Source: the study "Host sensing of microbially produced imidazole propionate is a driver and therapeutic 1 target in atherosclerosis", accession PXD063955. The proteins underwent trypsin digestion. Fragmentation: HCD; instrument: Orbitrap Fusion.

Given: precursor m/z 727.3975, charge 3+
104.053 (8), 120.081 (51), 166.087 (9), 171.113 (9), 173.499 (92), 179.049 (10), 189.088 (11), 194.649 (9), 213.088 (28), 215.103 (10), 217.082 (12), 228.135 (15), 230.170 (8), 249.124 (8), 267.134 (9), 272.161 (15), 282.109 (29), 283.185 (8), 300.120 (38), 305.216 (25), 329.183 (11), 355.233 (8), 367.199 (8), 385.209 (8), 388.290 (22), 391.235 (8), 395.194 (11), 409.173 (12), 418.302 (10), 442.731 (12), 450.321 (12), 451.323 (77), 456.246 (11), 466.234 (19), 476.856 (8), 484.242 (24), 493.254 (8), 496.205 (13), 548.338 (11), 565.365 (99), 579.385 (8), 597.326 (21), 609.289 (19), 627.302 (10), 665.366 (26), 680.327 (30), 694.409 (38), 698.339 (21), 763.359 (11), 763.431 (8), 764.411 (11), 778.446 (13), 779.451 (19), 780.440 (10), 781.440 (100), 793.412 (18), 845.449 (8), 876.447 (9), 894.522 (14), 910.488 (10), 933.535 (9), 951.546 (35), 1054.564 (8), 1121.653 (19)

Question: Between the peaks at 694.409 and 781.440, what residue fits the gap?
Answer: gap=87.031; residue=serine (S); residue mass=87.032

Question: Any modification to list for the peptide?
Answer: Yes, the peptide carries acetylation on the N-terminus and a TMTpro tag on K18.

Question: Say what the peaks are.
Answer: y1 (451.323), y2 (565.365), y2++ (283.185), y3 (694.409), y4 (781.440), y5 (894.522), y6 (951.546), y8 (1121.653), b2 (215.103), b6 (627.302), b7 (698.339), y2-NH3 (548.338), y4-H2O (763.431), y4-NH3 (764.411), y6-H2O (933.535), b4-H2O (409.173), b5-H2O (496.205), b6-H2O (609.289), b7-H2O (680.327), b8-H2O (793.412), GL internal (171.113), SE-CO internal (189.088), PD internal (213.088), SE internal (217.082), GLG internal (228.135), FT internal (249.124), SLA internal (272.161), PDS-H2O internal (282.109), PDS internal (300.120), TGLG internal (329.183), PDSLA internal (484.242), PDSLAL internal (597.326), imm. F (120.081), cleaved tag (305.216)

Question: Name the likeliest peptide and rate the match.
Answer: (ac)-ATPDSLALFTGLGLSENK(tmtpro)
ID confidence: very high, 99%

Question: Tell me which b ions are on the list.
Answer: b2, b6 and b7.

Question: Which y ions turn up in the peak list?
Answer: y1, y2, y3, y4, y5, y6 and y8.